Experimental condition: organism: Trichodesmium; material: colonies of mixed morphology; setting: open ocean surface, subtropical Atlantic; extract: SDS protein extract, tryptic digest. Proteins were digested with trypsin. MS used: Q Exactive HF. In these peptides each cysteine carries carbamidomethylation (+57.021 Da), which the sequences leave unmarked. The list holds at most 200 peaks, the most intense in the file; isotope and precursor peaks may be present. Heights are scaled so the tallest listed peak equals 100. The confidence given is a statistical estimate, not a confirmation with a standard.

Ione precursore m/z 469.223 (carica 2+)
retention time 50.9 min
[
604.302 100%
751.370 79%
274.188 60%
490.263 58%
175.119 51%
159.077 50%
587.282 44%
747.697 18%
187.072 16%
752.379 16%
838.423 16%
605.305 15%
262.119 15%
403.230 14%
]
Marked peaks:
m/z 175.119: y1 +R
m/z 274.188: y2 +V
m/z 403.230: y3 +E
m/z 490.263: y4 +S
m/z 604.302: y5 +N
m/z 751.370: y6 +F
m/z 187.072: b2 +GE
m/z 587.282: y5-NH3
m/z 159.077: a2
m/z 262.119: int(FN)
m/z 605.305: y5 M+1
m/z 752.379: y6 M+1
Matches:
- GEFNSEVR [0.99]
Formula: C39H60N12O15; Cleavages seen: 6 of 7; Neutral mass: 936.431 Da; Residues the ladder does not order: G1-E2